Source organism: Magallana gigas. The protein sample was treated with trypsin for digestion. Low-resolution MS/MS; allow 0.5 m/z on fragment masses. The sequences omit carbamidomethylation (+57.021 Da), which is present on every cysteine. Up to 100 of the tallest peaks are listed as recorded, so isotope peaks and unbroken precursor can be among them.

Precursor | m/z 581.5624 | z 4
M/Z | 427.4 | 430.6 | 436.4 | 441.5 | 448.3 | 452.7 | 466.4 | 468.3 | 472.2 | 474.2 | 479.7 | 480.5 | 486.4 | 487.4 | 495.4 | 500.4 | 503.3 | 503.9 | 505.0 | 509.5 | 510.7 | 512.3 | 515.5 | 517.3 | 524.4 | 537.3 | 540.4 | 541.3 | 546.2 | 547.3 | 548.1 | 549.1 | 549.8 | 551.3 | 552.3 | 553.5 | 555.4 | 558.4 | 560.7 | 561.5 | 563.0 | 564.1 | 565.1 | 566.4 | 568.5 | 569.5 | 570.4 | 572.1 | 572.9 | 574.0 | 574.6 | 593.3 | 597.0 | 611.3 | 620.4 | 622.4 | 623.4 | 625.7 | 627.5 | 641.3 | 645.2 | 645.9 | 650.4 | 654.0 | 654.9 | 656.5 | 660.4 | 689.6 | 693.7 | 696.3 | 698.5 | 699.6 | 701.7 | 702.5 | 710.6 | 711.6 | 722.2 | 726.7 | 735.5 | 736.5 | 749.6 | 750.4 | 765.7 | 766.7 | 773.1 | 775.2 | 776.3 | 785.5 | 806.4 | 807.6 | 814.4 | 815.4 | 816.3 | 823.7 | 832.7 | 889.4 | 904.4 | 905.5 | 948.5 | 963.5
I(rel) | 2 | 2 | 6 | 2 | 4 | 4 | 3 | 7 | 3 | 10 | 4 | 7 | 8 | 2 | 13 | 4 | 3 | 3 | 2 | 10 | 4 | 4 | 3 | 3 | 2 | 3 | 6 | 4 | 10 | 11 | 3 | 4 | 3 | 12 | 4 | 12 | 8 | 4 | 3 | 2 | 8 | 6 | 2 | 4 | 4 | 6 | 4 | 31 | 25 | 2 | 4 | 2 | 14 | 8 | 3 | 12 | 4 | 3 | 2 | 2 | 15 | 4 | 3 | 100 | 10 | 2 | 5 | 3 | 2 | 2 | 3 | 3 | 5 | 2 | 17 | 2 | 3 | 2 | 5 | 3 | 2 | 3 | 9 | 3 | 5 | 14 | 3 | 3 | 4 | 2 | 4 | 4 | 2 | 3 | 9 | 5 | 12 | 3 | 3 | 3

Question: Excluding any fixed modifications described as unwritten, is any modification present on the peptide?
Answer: None.

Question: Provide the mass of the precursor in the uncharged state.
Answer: Taking the proton mass 1.00728 off the m/z and then multiplying by 4 gives 2322.220 Da.

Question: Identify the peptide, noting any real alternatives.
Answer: KYGVVLDEINSSHPPELQAVK, confident

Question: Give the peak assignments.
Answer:
654.0 → y12++
710.6 → y13++
775.2 → y14++ or b7
597.0 → y11++
904.4 → b8
553.5 → y10++
547.3 → b5
509.5 → b9++
474.2 → y13+++
832.7 → y15++
660.4 → b6
448.3 → b4
558.4 → y5
548.1 → b5 isotope
905.5 → b8 isotope

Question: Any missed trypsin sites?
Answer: 1, C-terminal to K1.